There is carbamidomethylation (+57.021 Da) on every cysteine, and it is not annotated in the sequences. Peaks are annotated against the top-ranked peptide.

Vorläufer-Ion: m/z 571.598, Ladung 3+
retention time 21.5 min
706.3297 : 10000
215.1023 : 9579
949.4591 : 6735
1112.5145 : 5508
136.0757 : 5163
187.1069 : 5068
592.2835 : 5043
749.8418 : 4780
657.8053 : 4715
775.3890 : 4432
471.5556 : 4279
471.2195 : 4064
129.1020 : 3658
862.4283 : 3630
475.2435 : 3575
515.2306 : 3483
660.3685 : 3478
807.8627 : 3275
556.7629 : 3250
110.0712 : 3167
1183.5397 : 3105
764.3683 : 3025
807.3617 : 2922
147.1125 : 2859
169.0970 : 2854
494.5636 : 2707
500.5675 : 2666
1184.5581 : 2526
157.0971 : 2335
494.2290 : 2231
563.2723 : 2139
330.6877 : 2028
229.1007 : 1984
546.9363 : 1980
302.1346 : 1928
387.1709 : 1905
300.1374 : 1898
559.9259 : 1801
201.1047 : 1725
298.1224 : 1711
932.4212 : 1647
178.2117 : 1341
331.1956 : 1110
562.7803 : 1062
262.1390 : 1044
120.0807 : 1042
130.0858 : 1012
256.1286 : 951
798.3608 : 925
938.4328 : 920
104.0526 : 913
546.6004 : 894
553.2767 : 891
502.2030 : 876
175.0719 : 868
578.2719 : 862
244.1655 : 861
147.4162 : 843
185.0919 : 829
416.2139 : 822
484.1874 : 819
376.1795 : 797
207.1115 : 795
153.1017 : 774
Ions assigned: {"y(1)": 147.1125, "y(2)": 262.1390, "y(3)": 376.1795, "y(4)": 475.2435, "y(6)": 660.3685, "y(6)^2": 330.6877, "y(7)": 775.3890, "y(8)": 862.4283, "y(9)": 949.4591, "y(10)": 1112.5145, "y(10)^2": 556.7629, "y(11)": 1183.5397, "y(11)^2": 592.2835, "y(12)^2": 657.8053, "y(13)^2": 706.3297, "y(13)^3": 471.2195, "y(14)^2": 749.8418, "y(15)^2": 807.3617, "b(2)": 215.1023, "b(3)": 302.1346, "y(1)-H2O": 129.1020, "y(1)-NH3": 130.0858, "y(9)-NH3": 932.4212, "y(15)-H2O^2": 798.3608, "a(2)": 187.1069, "internal SP-CO": 157.0971, "internal SS": 175.0719, "internal SP": 185.0919, "internal PM-CO": 201.1047, "internal PM": 229.1007, "internal PMA": 300.1374, "internal SPMA": 387.1709, "imm. M": 104.0526, "imm. Y": 136.0757, "y(6)^2 M+1": 331.1956, "y(13)^3 M+1": 471.5556, "y(15)^2 M+1": 807.8627, "y(11) M+1": 1184.5581}
Putative peptide: VDSPMAYSSN[+0.9840]GKVNDK
Confidence: confident, 99%
Theoretical neutral mass: 1711.7723 Da; Share of listed intensity explained: 75%; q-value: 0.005; Neutral mass: 1711.772 Da

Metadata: The sample: run type: standard; material: synthetic tryptic peptide pool. The mass spectrometer used was Orbitrap Fusion ETD, with HCD as the fragmentation method. Origin: chemical peptide synthesis.